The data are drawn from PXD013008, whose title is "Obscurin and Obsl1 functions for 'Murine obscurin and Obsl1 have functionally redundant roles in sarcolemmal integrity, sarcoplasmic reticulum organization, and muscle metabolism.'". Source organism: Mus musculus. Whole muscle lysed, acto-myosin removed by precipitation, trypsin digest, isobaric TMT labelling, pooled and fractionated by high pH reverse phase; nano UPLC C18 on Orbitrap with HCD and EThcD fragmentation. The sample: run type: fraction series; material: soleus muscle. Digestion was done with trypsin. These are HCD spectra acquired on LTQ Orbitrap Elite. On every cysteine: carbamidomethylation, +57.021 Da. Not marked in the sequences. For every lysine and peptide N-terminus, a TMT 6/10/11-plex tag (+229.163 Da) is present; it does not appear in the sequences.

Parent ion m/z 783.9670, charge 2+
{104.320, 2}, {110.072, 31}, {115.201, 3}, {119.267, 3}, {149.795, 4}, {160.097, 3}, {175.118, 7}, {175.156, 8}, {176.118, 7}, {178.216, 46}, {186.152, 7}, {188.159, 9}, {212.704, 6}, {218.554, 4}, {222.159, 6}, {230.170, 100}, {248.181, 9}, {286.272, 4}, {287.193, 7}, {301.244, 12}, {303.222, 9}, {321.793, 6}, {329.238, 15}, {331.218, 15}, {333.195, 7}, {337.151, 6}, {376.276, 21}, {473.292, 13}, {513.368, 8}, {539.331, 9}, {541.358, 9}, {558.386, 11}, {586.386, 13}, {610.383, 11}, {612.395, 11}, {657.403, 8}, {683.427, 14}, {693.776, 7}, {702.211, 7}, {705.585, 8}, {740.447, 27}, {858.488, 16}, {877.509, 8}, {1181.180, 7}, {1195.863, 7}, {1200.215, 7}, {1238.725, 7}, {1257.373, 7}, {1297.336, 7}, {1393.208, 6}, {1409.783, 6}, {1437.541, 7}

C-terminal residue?
Lysine (K).

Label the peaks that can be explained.
230.170 = whole tag; 301.244 = a1; 329.238 = b1; 376.276 = y1; 473.292 = b3; 539.331 = y2; 586.386 = b4; 610.383 = y3; 657.403 = b5; 858.488 = b7

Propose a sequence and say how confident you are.
1) VGSLASNVAYK (0.99)

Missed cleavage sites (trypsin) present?
Count: 0.

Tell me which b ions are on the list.
b1, b3, b4, b5 and b7.